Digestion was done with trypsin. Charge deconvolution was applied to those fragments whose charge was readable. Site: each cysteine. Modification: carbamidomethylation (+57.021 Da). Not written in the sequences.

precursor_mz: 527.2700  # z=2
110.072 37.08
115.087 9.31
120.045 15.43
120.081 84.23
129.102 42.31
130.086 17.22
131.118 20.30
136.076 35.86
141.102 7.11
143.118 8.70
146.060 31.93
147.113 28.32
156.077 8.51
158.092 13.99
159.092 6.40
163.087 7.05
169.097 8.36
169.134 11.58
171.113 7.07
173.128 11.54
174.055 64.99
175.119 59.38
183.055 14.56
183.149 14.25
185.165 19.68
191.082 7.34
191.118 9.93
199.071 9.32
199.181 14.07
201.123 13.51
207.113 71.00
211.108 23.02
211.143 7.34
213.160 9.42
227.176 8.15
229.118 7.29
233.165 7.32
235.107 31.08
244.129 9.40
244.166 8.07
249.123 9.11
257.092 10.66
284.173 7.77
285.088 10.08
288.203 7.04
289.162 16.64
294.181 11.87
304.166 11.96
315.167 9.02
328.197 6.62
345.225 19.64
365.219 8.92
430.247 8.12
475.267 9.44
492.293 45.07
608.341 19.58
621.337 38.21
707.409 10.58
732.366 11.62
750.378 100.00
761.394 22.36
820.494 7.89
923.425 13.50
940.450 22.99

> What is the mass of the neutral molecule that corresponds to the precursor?
With 1.00728 as the proton mass, (m/z − 1.00728) × 2 = 1052.525 Da.

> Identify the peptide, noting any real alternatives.
LW(kyn)EEFGIR
ID confidence: 90%

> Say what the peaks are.
175.12: y1, 288.20: y2, 345.23: y3, 492.29: y4, 621.34: y5, 750.38: y6, 940.45: y7, 304.17: b2, 158.09: y1-17, 328.20: y3-17, 475.27: y4-17, 732.37: y6-18, 923.43: y7-17, 120.08: imm. F, 159.09: imm. W

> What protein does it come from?
Cryptochrome-1 (LOC118264807, A0A9R0E921, Spodoptera frugiperda), residues 88 to 95; number of other genes with the same peptide: 2.

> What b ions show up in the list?
b2.

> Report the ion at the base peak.
The signal at m/z 750.378 corresponds to y6, namely the last 6 residues (EEFGIR), charge 1+.